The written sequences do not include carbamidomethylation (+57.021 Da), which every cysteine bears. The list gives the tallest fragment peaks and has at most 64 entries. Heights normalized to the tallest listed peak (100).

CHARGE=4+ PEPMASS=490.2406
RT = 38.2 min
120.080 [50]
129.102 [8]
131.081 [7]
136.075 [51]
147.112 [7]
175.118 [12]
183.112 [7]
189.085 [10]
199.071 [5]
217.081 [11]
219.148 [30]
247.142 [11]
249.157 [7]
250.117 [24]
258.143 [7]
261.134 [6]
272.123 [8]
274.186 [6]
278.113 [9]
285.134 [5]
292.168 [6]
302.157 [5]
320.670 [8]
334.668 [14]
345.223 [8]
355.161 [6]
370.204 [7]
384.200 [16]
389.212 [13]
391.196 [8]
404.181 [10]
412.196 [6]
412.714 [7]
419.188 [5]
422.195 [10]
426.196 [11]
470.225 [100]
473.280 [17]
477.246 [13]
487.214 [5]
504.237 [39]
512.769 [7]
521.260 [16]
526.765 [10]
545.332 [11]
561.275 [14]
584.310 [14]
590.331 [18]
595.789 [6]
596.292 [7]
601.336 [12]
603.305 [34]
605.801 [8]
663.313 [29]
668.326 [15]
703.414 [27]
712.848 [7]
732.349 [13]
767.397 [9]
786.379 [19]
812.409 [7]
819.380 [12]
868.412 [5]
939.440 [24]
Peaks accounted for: y(1) +K = 147.112; y(3) +NQ = 389.212; y(4) +D = 504.237; y(5) +V = 603.305; y(5)++ = 302.157; y(6) +E = 732.349; y(7) +S = 819.380; b(2) +HF = 285.134; b(3) +H = 422.195; b(4) +V = 521.260; b(4)++ = 261.134; b(5) +F = 668.326; b(5)++ = 334.668; b(6) +V = 767.397; b(6)++ = 384.200; b(7)++ +G = 412.714; b(8) +D = 939.440; b(8)++ = 470.225; b(9)++ +L = 526.765; y(1)-H2O = 129.102; y(2)-NH3 = 258.143; y(4)-NH3 = 487.214; b(3)-H2O = 404.181; b(10)-H2O++ = 561.275; int SE-CO = 189.085; int SE-H2O = 199.071; int SE = 217.081; int VF-CO = 219.148; int VF = 247.142; int VGD = 272.123; int FVGD = 419.188; F immonium = 120.080
What it could be:
1) HFHVFVGDLSSEVDNQK [very high, 99%]
Calculated mass: 1956.9330 Da; Precursor mass error: +0.2 ppm; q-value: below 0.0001; Measured neutral mass: 1956.933 Da

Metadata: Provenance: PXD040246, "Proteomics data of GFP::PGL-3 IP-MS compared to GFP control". The sample analysed here came from Caenorhabditis elegans. Embryo extracts incubated with GFP-Trap beads, washed, boiled in SDS buffer, SDS-PAGE and in-gel digestion; nanoLC (C18, 73-min gradient) on Orbitrap Exploris 480 with FAIMS Pro (CV -45/-65), DDA, label-free quantification. Conditions of this sample: material: embryos; treatment: heat stress (26 °C); extract: GFP-Trap immunoprecipitation. The digest was prepared with trypsin. How were the spectra acquired? On Orbitrap Exploris 480, using HCD.